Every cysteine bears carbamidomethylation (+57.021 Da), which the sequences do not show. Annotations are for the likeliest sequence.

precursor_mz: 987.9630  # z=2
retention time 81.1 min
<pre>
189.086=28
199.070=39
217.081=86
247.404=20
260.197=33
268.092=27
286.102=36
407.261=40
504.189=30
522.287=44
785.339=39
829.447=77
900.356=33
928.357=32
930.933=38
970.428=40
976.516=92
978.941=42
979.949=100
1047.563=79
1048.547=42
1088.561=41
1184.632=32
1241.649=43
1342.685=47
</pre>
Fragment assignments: 260.20 (y(2)+ +LK), 407.26 (y(3)+ +F), 522.29 (y(4)+ +D), 829.45 (y(7)+ +GHL), 976.52 (y(8)+ +F), 1047.56 (y(9)+ +A), 1184.63 (y(10)+ +H), 1241.65 (y(11)+ +G), 1342.69 (y(12)+ +T), 217.08 (b(2)+ +DT), 504.19 (b(5)+ +SEA), 928.36 (b(9)+), 199.07 (b(2)-H2O+), 286.10 (b(3)-H2O+), 189.09 (a(2)+), 978.94 (precursor-H2O++)
Proposed peptide: DTSEAETGHAFGHLDFLK
Chance of being right: 0.99
Chemical formula: C87H127N23O30
Calculated monoisotopic mass: 1973.9119 Da
Precursor mass error: -0.2 ppm
Share of listed intensity explained: 67%
Backbone bonds with an ion: 11 of 17
Measured neutral mass: 1973.911 Da
Order not shown by the fragments: D1-T2, S3-A5, G12-L14, L17-K18

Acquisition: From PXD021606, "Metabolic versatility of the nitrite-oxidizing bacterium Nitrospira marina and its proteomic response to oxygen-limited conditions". The sample originates from Nitrospira marina Nb-295. Sample details: strain: Nb-295; material: cells. Enzyme used for proteolysis: trypsin. Source instrument: Q Exactive.